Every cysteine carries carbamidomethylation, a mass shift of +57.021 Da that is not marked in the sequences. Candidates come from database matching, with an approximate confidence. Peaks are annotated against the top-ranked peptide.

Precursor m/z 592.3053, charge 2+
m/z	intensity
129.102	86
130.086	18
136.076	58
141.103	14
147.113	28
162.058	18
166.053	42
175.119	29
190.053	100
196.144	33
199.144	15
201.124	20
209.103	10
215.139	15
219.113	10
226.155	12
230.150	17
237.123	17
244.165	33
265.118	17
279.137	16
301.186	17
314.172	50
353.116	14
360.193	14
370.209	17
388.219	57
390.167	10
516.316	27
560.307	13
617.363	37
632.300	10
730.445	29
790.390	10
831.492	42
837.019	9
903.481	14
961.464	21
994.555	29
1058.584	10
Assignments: 129.102: y1-H2O, 130.086: y1-NH3, 136.076: Y immonium, 147.113: y1, 162.058: a1, 190.053: b1, 215.139: int(TI), 230.150: int(TK), 237.123: int(YT-CO), 265.118: int(YT), 314.172: y3-NH3, 353.116: b2, 370.209: y4-H2O, 388.219: y4, 390.167: b3-CH4SO, 516.316: y5, 560.307: prec-CH4SO(2+), 617.363: y6, 730.445: y7, 831.492: y8, 994.555: y9
Proposed peptide: (+42.01)-M(+15.99)YTITKGPSK
Confidence: good, 95%
Modified residues: acetylation on the N-terminus and oxidation on M1
Formula: C52H86N12O17S
Theoretical neutral mass: 1182.5955 Da
Share of listed intensity explained: 67%
Source protein: MAPK regulated corepressor interacting protein 2 (MCRIP2, Q9BUT9)
Taxon: Homo sapiens
Precursor neutral mass: 1182.596 Da
Residues the ladder does not order: G7-S9

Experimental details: Sample source (organism): Homo sapiens. Sample conditions: clinical group: histologically normal; time: fetal; material: ovary; extract: basic reversed-phase peptide fractionation; method: basic reversed-phase fractionation, LTQ Orbitrap Elite; fraction: 09. Protease used: trypsin. Frag. method: HCD.